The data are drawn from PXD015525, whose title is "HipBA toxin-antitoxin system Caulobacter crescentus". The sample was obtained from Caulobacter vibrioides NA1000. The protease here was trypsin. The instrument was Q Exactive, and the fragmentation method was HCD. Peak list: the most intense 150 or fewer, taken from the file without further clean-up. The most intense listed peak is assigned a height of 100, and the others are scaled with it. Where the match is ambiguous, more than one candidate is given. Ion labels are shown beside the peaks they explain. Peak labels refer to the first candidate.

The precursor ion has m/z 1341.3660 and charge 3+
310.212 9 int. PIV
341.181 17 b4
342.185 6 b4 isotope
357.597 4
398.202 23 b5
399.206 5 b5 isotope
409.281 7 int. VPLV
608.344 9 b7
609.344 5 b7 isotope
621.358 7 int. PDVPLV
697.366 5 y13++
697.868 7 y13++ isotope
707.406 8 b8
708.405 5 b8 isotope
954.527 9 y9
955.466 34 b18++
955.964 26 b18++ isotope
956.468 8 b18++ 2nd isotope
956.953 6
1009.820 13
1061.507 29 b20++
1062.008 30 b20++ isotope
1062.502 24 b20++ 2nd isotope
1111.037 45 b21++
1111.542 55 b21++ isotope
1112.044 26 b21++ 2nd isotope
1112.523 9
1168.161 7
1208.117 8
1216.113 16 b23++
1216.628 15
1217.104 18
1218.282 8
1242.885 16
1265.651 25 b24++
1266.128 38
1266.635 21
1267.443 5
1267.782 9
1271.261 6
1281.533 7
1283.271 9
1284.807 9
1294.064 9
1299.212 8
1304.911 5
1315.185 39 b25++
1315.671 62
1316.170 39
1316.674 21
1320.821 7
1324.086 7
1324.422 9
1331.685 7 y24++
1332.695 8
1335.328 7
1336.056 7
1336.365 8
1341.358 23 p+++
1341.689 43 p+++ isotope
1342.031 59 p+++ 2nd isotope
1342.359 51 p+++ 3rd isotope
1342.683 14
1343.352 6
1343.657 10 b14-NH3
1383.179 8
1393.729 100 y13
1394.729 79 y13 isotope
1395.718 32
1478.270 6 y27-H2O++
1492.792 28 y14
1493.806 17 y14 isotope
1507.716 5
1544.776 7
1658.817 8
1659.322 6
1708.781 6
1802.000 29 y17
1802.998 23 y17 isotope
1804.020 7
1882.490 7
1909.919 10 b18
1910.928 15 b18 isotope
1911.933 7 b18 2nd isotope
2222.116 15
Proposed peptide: [Formyl]-IGAAGPIVIDNSSHFRMDPDVPLVVPEVNPEAVNSLPK
Estimated confidence: doubtful
Next best: [Formyl]-IGAAGPIVIDNSSHFRMDPDVPLVVPEVNPEAVNSIPK (doubtful)
Neutral mass: 4021.076 Da